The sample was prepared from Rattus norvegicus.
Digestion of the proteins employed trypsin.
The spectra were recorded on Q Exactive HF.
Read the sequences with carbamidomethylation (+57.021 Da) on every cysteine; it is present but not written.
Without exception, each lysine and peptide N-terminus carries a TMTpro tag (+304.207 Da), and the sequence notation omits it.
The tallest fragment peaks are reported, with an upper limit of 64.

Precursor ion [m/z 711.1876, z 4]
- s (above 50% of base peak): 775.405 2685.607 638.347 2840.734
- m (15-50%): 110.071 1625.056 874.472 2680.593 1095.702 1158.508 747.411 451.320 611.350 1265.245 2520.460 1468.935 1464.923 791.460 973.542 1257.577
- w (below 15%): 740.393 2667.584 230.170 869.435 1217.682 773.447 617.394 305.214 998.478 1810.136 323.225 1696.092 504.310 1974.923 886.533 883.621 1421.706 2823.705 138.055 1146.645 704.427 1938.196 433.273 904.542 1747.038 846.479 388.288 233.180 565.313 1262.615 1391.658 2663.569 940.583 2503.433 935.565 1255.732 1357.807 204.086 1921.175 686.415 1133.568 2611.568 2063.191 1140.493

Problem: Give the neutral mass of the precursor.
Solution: That works out to 2840.721 Da: (m/z − 1.00728) × 4.

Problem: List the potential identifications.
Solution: QALSSIQNAPKPDKK
Estimated probability: 0.99
Lower-ranked matches: none found

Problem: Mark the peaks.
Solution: 305.214 cleaved tag | 433.273 b1 | 451.320 y1 | 504.310 b2 | 617.394 b3 | 686.415 b4-H2O | 704.427 b4 | 773.447 b5-H2O | 791.460 b5 | 883.621 y2 | 886.533 b6-H2O | 904.542 b6 | 1095.702 y4 | 1146.645 b8 | 1217.682 b9 | 1625.056 y6 | 1696.092 y7 | 1747.038 b11 | 1810.136 y8 | 1921.175 y9-NH3 | 1938.196 y9